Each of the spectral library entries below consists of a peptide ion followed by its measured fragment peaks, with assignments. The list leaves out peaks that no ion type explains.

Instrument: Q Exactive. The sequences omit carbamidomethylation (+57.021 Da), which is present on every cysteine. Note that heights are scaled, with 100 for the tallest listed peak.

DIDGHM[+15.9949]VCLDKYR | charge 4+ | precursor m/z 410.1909
(133.043, 15) imm C(cam)
(136.076, 9) imm Y
(167.092, 4) int. GH-CO
(175.119, 19) y(1)
(195.088, 7) int. GH
(201.124, 100) a(2)
(225.127, 5) y(3)-NH3²⁺
(229.119, 4) b(2)
(233.643, 4) y(3)²⁺
(291.156, 3) y(4)²⁺
(310.115, 13) int. DGH
(338.183, 22) y(2)
(413.198, 4) y(9)³⁺
(427.713, 10) y(6)²⁺
(432.206, 4) y(10)³⁺
(457.149, 8) int. DGHM[+15.9949]
(466.279, 29) y(3)
(477.248, 6) y(7)²⁺
(518.768, 16) y(8)-CH4SO²⁺
(550.764, 4) y(8)²⁺
(563.298, 10) y(4)-H2O
(564.294, 5) y(4)-H2O+i
(581.306, 34) y(4)
(676.384, 4) y(5)-H2O
(694.389, 16) y(5)
(854.420, 12) y(6)
Estimated confidence: confident

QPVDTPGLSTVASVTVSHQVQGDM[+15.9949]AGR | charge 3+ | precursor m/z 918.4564
(201.124, 25) int. LS
(208.108, 35) b(2)-H2O
(209.092, 22) b(2)-NH3
(215.103, 19) int. VD
(217.082, 39) int. DT
(308.162, 17) b(3)-NH3
(325.188, 17) b(3)
(386.215, 22) y(4)-CH4SO
(422.201, 29) b(4)-H2O
(423.188, 43) b(4)-NH3
(450.214, 31) y(4)
(524.235, 69) b(5)-NH3
(558.260, 25) y(6)-CH4SO
(622.264, 21) y(6)
(686.324, 21) y(7)-CH4SO
(701.336, 17) y(13)²⁺
(750.325, 18) y(7)
(785.386, 24) y(15)-H2O²⁺
(829.895, 20) y(16)²⁺
(849.390, 38) y(8)
(912.462, 65) p-H2O³⁺
(929.964, 18) y(18)²⁺
(943.985, 16) b(19)-H2O²⁺
(973.474, 25) y(19)²⁺
(973.972, 33) y(19)²⁺+i
(977.453, 29) y(9)
(978.472, 29) b(10)-H2O
(1050.500, 27) y(10)-CH4SO
(1075.054, 39) y(22)-CH4SO²⁺
(1075.550, 63) y(22)-CH4SO²⁺+i
(1098.553, 18) y(22)-NH3²⁺
(1107.062, 66) y(22)²⁺
(1107.554, 100) y(22)²⁺+i
(1114.505, 36) y(10)
(1137.539, 48) y(11)-CH4SO
(1201.544, 47) y(11)
(1236.622, 37) b(13)-NH3
(1300.603, 18) y(12)
(1337.674, 29) y(13)-CH4SO
(1401.668, 40) y(13)
(1587.743, 16) y(15)
(1588.737, 18) y(15)+i
(1658.777, 25) y(16)
Estimated confidence: confident

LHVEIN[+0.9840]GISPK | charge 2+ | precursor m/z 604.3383
(84.045, 13) imm E-H2O
(84.082, 31) imm K-NH3
(86.097, 69) imm L/I
(102.056, 10) imm E
(110.072, 35) imm H
(129.103, 34) y(1)-H2O
(130.087, 14) y(1)-NH3
(147.113, 24) y(1)
(223.156, 24) a(2)
(226.155, 10) y(2)-H2O
(244.166, 42) y(2)
(251.151, 100) b(2)
(331.199, 27) y(3)
(350.219, 24) b(3)
(479.266, 10) b(4)
(501.303, 17) y(5)
(547.796, 17) y(10)²⁺
(616.331, 26) y(6)
(729.418, 11) y(7)
(858.457, 20) y(8)
(859.471, 7) b(8)-H2O
(957.526, 30) y(9)
Estimated confidence: confident

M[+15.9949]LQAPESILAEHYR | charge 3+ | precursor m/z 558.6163
(136.076, 23) imm Y
(141.102, 17) int. AP-CO
(169.098, 10) int. AP
(172.108, 15) int. QA-CO
(173.092, 9) int. AE-CO
(173.128, 14) int. SI-CO
(175.119, 31) y(1)
(197.128, 8) b(2)-CH4SO
(199.108, 24) int. PE-CO
(200.104, 7) int. QA
(201.087, 9) int. AE
(201.122, 11) int. SI
(227.103, 29) int. PE
(233.132, 84) a(2)
(238.124, 8) y(3)²⁺
(242.150, 6) int. LQ
(261.128, 18) b(2)
(293.641, 6) y(4)-H2O²⁺
(296.125, 18) int. PES-H2O
(297.157, 7) int. QAP
(314.135, 23) int. PES
(325.187, 20) b(3)-CH4SO
(338.187, 18) y(2)
(389.186, 29) b(3)
(394.706, 9) y(6)²⁺
(396.224, 15) b(4)-CH4SO
(427.220, 8) int. PESI
(458.216, 8) y(3)-NH3
(460.224, 16) b(4)
(475.242, 42) y(3)
(604.285, 38) y(4)
(607.813, 24) y(10)²⁺
(643.333, 8) y(11)²⁺
(658.297, 8) y(5)-NH3
(675.323, 100) y(5)
(698.851, 6) y(12)-NH3²⁺
(709.359, 9) b(7)-CH4SO
(771.382, 7) y(6)-NH3
(788.407, 97) y(6)
(901.493, 19) y(7)
(988.521, 49) y(8)
(1117.567, 22) y(9)
(1214.618, 37) y(10)
Estimated confidence: confident